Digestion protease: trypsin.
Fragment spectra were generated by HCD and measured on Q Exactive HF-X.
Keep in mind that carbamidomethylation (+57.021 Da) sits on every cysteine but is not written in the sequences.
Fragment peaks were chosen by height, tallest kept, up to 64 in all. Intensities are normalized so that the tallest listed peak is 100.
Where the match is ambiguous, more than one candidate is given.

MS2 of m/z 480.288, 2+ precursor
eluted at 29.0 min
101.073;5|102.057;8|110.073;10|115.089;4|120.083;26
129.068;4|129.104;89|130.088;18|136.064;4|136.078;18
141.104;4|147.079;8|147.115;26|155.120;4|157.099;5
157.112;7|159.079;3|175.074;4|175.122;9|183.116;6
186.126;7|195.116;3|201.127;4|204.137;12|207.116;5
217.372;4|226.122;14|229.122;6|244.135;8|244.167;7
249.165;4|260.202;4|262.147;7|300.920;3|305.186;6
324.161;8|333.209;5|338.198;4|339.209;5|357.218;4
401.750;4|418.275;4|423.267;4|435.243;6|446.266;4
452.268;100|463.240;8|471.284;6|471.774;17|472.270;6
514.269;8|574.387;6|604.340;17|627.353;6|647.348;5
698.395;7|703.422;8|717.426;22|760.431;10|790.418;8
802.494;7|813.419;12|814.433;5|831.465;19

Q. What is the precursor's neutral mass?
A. Applying (m/z − 1.00728) × 2 yields 958.561 Da.

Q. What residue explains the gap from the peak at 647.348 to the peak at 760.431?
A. Observed difference: 113.083. Matching residue: leucine or isoleucine (L/I). Residue mass: 113.084.

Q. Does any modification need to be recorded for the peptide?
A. No, none to report.

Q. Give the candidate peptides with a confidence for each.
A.
1) KALNDLTGK | confident

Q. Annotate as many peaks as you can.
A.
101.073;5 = ?|102.057;8 = ?|110.073;10 = ?|115.089;4 = ?|120.083;26 = ?
129.068;4 = ?|129.104;89 = y1-18|130.088;18 = y1-17|136.064;4 = ?|136.078;18 = ?
141.104;4 = ?|147.079;8 = ?|147.115;26 = y1|155.120;4 = ?|157.099;5 = ?
157.112;7 = ?|159.079;3 = ?|175.074;4 = ?|175.122;9 = ?|183.116;6 = b2-17
186.126;7 = y2-18|195.116;3 = ?|201.127;4 = y4-17^2+|204.137;12 = y2|207.116;5 = ?
217.372;4 = ?|226.122;14 = ?|229.122;6 = ?|244.135;8 = ?|244.167;7 = ?
249.165;4 = ?|260.202;4 = ?|262.147;7 = ?|300.920;3 = ?|305.186;6 = y3
324.161;8 = ?|333.209;5 = ?|338.198;4 = ?|339.209;5 = ?|357.218;4 = ?
401.750;4 = ?|418.275;4 = y4|423.267;4 = ?|435.243;6 = ?|446.266;4 = ?
452.268;100 = ?|463.240;8 = ?|471.284;6 = prec-18^2+|471.774;17 = prec-17^2+|472.270;6 = ?
514.269;8 = ?|574.387;6 = ?|604.340;17 = ?|627.353;6 = ?|647.348;5 = y6
698.395;7 = ?|703.422;8 = ?|717.426;22 = ?|760.431;10 = y7|790.418;8 = ?
802.494;7 = ?|813.419;12 = ?|814.433;5 = ?|831.465;19 = y8

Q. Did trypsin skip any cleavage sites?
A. 1, namely after K1.